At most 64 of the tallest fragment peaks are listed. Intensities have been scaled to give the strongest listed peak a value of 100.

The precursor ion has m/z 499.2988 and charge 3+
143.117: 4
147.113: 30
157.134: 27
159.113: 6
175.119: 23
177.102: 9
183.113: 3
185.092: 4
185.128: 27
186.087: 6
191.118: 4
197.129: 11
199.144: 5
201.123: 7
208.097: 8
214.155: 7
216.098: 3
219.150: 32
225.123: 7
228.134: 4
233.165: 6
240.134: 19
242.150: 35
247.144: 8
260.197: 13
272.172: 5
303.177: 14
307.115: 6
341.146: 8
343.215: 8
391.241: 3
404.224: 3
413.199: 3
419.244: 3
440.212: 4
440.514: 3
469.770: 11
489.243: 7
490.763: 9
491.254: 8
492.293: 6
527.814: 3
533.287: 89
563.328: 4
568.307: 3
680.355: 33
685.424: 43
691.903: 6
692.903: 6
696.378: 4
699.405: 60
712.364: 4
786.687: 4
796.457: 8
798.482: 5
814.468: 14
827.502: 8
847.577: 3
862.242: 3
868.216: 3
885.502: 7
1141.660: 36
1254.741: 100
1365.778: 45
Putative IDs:
* LQLSVQKPDQVIK: 99%
Modified residues: none; Molecular formula: C67H118N18O20; Matched intensity: 43%; Protein match: Mediator of RNA polymerase II transcription subunit 28 (Med28, Q920D3); Protein positions: 100-112; Organism: Mus musculus; Precursor neutral mass: 1494.875 Da
Ions assigned:
147.113,y_1
183.113,internal LS-H2O
201.123,internal LS
214.155,a_2
225.123,b_2-NH3
228.134,internal VQ
242.150,b_2
260.197,y_2
341.146,internal PDQ
440.212,internal PDQV
469.770,y_8-NH3^2+
527.814,y_9^2+
691.903,y_12^2+
699.405,y_6
827.502,y_7
1141.660,y_10
1254.741,y_11
1365.778,y_12-NH3

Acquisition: The analysed material came from Mus musculus. Proteins were cut into peptides with trypsin. The instrument used was Q Exactive HF. Fragments with a clear isotope pattern were recalculated as singly charged ions.